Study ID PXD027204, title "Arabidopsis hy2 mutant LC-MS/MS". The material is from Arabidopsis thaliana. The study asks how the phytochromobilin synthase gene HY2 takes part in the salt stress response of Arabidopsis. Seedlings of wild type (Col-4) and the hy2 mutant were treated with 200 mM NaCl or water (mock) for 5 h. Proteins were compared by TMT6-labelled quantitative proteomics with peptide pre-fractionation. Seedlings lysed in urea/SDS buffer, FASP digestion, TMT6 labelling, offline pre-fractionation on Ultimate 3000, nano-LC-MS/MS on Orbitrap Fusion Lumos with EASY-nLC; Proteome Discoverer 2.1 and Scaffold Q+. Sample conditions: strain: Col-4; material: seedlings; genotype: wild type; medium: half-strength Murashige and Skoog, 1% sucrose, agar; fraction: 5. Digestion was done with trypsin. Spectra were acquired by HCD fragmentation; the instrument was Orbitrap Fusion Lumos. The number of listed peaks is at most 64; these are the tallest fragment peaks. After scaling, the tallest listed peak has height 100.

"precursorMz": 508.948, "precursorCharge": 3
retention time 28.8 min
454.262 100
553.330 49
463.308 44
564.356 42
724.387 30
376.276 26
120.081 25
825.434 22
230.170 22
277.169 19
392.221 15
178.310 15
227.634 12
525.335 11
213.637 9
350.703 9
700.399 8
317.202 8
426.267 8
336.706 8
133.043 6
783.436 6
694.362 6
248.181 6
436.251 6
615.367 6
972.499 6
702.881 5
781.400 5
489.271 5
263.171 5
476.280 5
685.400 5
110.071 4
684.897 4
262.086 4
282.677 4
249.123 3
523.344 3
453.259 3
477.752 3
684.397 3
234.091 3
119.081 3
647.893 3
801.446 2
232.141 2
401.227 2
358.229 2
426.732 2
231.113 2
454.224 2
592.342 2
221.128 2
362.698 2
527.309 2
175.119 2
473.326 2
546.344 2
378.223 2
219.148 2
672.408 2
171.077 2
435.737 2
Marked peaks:
ion	m/z
y1 +K[+229.1629]	376.276
y2 +S	463.308
y3 +T	564.356
y4 +C[+57.0215]	724.387
y4 2+	362.698
y5 +T	825.434
y6 +F	972.499
b1 +[+229.1629]-S	317.202
b2 +H	454.262
b2 2+	227.634
b3 +V	553.330
b3 2+	277.169
b4 +F	700.399
b4 2+	350.703
b5 +T	801.446
b5 2+	401.227
y3-H2O	546.344
y6-H2O 2+	477.752
b2-H2O	436.251
b5-H2O	783.436
b5-H2O 2+	392.221
a2	426.267
a3	525.335
a4	672.408
int FT-CO	221.128
int FT-H2O	231.113
int TC[+57.0215]-CO	234.091
int FT	249.123
int TC[+57.0215]	262.086
H immonium	110.071
F immonium	120.081
C(cam) immonium	133.043
intact tag	230.170
Best candidate: [+229.1629]-SHVFTC[+57.0215]TSK[+229.1629], almost certain, 99%
Elemental formula: C61[13C]8H111N15[15N]2O19S
Theoretical neutral mass: 1523.8172 Da
Bonds covered: 8 of 8
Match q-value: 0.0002
Measured neutral mass: 1523.822 Da